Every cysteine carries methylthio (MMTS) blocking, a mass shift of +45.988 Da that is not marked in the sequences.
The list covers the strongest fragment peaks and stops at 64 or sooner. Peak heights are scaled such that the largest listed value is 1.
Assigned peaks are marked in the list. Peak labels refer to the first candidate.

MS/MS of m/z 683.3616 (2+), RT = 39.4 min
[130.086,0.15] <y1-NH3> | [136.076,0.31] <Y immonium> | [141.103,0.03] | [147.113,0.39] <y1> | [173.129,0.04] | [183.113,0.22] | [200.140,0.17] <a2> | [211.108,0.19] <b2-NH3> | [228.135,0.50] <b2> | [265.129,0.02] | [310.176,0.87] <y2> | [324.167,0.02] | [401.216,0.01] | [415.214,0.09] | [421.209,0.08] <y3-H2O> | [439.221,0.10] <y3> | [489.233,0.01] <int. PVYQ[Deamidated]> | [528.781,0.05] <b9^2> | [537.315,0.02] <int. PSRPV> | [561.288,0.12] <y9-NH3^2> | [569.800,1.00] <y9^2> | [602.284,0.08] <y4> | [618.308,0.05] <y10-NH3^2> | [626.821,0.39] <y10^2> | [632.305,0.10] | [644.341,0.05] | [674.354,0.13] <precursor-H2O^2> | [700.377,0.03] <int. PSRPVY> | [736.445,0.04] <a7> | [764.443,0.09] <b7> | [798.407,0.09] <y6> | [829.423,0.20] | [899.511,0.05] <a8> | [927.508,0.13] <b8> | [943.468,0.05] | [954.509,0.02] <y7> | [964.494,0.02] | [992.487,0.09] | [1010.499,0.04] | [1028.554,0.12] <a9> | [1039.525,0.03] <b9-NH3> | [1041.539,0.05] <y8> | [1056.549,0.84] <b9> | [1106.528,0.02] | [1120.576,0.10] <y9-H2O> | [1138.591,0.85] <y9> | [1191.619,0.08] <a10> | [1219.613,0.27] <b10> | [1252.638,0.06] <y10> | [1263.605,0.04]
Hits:
#1 LNPSRPVYQ[Deamidated]YK: 99%
Modified residues: deamidation on Q9
Molecular formula: C63H96N16O18
Calculated monoisotopic mass: 1364.7089 Da
Intensity explained: 88%
Neutral mass: 1364.709 Da

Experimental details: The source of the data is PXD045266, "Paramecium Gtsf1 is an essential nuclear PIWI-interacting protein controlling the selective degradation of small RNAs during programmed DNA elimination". Species sampled: Paramecium triaurelia. Recorded for this sample: strain: 51; material: whole cells; time: about 1.5 h before onset of autogamy; extract: anti-FLAG immunoprecipitation. Enzymatic digestion was performed using trypsin. Note that the instrument was LTQ Orbitrap Elite.